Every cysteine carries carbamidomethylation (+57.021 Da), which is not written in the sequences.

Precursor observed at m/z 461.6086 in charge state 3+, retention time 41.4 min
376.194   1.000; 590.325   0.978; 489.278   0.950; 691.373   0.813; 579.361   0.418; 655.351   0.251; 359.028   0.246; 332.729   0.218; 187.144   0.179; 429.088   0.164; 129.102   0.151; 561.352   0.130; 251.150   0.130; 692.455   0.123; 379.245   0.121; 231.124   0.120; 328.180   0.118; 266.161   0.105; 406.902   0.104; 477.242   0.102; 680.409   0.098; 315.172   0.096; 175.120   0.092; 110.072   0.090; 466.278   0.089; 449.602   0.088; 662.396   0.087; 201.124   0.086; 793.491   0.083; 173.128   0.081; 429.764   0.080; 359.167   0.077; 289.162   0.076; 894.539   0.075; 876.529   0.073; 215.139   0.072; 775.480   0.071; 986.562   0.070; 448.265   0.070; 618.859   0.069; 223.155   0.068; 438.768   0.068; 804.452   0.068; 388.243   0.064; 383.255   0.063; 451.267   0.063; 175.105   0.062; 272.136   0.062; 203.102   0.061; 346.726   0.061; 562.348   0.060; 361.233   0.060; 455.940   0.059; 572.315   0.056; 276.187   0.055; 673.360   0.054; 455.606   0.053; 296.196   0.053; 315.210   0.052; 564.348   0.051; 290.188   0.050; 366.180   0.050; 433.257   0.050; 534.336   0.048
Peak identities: 175.120 y1 | 289.162 y2 | 376.194 y3 | 489.278 y4 | 590.325 y5 | 691.373 y6 | 804.452 y7 | 266.161 b2 | 379.245 b3 | 466.278 b4 | 579.361 b5 | 290.188 b5++ | 346.726 b6++ | 793.491 b7 | 894.539 b8 | 272.136 y2-NH3 | 359.167 y3-NH3 | 572.315 y5-H2O | 673.360 y6-H2O | 986.562 y9-H2O | 618.859 y11-H2O++ | 361.233 b3-H2O | 448.265 b4-H2O | 561.352 b5-H2O | 775.480 b7-H2O | 388.243 b7-H2O++ | 876.529 b8-H2O | 438.768 b8-H2O++ | 455.606 precursor-H2O+++ | 173.128 int LS-CO | 187.144 int LT-CO | 201.124 int LS | 203.102 int TT | 215.139 int LT | 223.155 int HL-CO | 251.150 int HL | 451.267 int HLSL | 110.072 imm. H | 455.940 precursor-H2O+++ 13C
Proposed peptide: KHLSLLTTLSNR
Confidence in the match: 99%
Formula: C60H107N19O18; Calculated mass: 1381.8041 Da; Precursor mass error: -0.1 ppm; From protein: Vitamin D-binding protein (GC, P02774); Observed mass: 1381.804 Da

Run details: The sample comes from Homo sapiens. Frag. method: HCD.